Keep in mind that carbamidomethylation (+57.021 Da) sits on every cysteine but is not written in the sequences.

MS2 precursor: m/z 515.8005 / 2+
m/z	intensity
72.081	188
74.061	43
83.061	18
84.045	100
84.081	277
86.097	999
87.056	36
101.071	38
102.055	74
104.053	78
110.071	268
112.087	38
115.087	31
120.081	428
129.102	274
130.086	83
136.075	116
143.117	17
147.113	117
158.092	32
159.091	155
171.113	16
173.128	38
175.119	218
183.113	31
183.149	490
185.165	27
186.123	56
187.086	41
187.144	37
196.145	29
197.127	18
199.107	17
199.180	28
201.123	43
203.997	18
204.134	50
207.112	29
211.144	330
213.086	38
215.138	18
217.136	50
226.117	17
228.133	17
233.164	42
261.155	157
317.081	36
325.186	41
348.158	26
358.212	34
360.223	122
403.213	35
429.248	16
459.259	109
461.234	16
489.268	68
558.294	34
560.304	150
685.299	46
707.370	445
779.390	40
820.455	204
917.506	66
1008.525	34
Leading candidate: LPLFAEVGGK
Estimated confidence: very high, 99%
Chemical formula: C49H79N11O13; Theoretical neutral mass: 1029.5859 Da; Bond coverage: 9 of 9; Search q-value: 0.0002; Protein's organism: Aedes aegypti; Residues whose order the peaks leave open: none
Interpreted peaks:
72.08  immonium V
84.05  immonium E-H2O
84.08  immonium K-NH3
86.10  immonium L/I
102.06  immonium E
120.08  immonium F
129.10  y1-H2O
130.09  y1-NH3
147.11  y1
183.15  a2
186.12  y2-H2O
204.13  y2
211.14  b2
261.16  y3
348.16  internal FAE
358.21  internal PLF
360.22  y4
429.25  internal PLFA
459.26  y9^2+
489.27  y5
558.29  internal PLFAE
560.30  y6
707.37  y7
820.46  y8
917.51  y9

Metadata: The study covers Aedes aegypti and Dengue virus. Cleaved with trypsin.